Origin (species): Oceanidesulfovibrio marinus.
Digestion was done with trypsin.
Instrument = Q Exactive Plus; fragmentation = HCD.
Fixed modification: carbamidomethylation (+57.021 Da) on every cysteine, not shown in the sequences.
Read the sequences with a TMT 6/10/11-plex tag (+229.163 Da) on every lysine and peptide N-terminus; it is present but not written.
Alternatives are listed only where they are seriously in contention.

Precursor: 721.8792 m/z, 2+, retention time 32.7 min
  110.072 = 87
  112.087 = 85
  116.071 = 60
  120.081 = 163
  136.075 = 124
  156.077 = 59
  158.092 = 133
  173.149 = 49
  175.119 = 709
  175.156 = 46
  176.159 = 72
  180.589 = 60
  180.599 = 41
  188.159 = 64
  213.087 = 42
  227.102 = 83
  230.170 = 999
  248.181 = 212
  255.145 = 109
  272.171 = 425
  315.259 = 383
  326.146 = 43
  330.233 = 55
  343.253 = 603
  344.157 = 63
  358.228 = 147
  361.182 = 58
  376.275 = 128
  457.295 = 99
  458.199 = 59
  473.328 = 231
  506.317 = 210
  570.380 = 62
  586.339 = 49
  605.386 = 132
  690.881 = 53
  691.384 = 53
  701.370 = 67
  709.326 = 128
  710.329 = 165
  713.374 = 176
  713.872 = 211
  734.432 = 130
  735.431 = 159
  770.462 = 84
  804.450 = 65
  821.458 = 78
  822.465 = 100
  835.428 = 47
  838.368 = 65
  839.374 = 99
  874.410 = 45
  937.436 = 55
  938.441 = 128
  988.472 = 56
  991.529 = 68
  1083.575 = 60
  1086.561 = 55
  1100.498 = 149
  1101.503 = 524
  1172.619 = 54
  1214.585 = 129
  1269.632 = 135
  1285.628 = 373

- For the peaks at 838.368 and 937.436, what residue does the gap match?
  Here the gap is 99.068, a match for valine (V) with its residue mass of 99.068.

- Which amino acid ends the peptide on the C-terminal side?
  Arginine, symbol R.

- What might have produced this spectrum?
  IYVESFNGER, probability 0.99

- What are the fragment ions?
  immonium R-17 112.087 | immonium F 120.081 | immonium Y 136.075 | y1-17 158.092 | y1 175.119 | intact tag 230.170 | a1 315.259 | b1 343.253 | y3-17 344.157 | y3 361.182 | y4-17 458.199 | b2 506.317 | b3 605.386 | y6 709.326 | b4 734.432 | b5 821.458 | y7 838.368 | y8 937.436 | y9 1100.498

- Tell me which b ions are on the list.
  b1, b2, b3, b4 and b5.

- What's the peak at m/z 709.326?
  m/z 709.326 represents y6, namely the last 6 residues (SFNGER), charge 1+.

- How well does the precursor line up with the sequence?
  The theoretical m/z is 721.8775, which gives an error of +2.4 ppm.